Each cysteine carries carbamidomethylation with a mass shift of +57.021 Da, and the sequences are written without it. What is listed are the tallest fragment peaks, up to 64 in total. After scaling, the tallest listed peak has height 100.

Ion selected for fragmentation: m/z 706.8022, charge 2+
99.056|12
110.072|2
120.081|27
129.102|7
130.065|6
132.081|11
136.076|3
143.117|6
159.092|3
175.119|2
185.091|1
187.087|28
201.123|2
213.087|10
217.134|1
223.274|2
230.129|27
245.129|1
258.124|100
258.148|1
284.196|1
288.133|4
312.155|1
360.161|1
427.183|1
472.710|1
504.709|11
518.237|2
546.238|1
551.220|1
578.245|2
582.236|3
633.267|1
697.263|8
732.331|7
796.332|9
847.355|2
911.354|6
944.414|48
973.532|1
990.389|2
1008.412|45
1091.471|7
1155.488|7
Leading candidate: AWFPDVDEM[+15.9949]MR
Match probability: 0.50
Next best: AWFPDVDEMM[+15.9949]R (prob. 0.45)
The fragments leave the site open.
Neutral mass: 1411.590 Da
Fragment annotation (top candidate):
99.056|12 [unassigned]
110.072|2 [unassigned]
120.081|27 [imm. F]
129.102|7 [unassigned]
130.065|6 [unassigned]
132.081|11 [unassigned]
136.076|3 [unassigned]
143.117|6 [unassigned]
159.092|3 [imm. W]
175.119|2 [y1]
185.091|1 [internal PD-CO]
187.087|28 [unassigned]
201.123|2 [unassigned]
213.087|10 [internal PD]
217.134|1 [internal FP-CO]
223.274|2 [unassigned]
230.129|27 [a2]
245.129|1 [internal FP]
258.124|100 [b2]
258.148|1 [unassigned]
284.196|1 [unassigned]
288.133|4 [unassigned]
312.155|1 [internal PDV]
360.161|1 [unassigned]
427.183|1 [internal PDVD]
472.710|1 [y8-CH4SO^2+]
504.709|11 [y8^2+]
518.237|2 [y4-CH4SO]
546.238|1 [internal WFPD]
551.220|1 [unassigned]
578.245|2 [y9^2+]
582.236|3 [y4]
633.267|1 [y5-CH4SO]
697.263|8 [y5]
732.331|7 [y6-CH4SO]
796.332|9 [y6]
847.355|2 [y7-CH4SO]
911.354|6 [y7]
944.414|48 [y8-CH4SO]
973.532|1 [unassigned]
990.389|2 [unassigned]
1008.412|45 [y8]
1091.471|7 [unassigned]
1155.488|7 [y9]

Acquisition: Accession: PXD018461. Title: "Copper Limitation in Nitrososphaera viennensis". The sample originates from Nitrososphaera viennensis EN76. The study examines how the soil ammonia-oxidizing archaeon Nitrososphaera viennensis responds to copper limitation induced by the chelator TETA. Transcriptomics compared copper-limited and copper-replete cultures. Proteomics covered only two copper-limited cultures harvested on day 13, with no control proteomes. Sample conditions: strain: EN76; material: cells; treatment: copper limitation (TETA chelator); time: 13 days; extract: TRIzol protein extract. Enzyme used for proteolysis: trypsin. The instrument was Q Exactive Plus. Charge deconvolution was applied to those fragments whose charge was readable.